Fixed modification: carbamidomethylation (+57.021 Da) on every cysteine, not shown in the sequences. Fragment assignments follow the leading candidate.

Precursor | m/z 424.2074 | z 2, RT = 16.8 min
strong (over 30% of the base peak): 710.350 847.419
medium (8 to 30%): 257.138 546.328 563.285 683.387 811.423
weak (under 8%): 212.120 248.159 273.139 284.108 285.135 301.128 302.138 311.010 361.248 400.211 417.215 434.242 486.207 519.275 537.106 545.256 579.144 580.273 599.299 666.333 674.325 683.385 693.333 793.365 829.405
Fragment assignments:
  257.138 a2+
  273.139 y5-H2O++
  285.135 b2+
  417.215 y4-NH3+
  434.242 y4+
  563.285 y5+
  693.333 y6-NH3+
  710.350 y6+
Putative peptide: HFETTGR - fairly high, 95%
Chemical formula: C36H54N12O12; Monoisotopic mass: 846.3984 Da; Precursor mass error: +2.2 ppm; Matched intensity: 31%; Bonds covered: 3 of 6

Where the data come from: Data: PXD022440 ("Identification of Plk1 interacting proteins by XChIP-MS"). Sample source (organism): Xenopus laevis. Digestion of the proteins employed trypsin. The data come from TripleTOF 4600.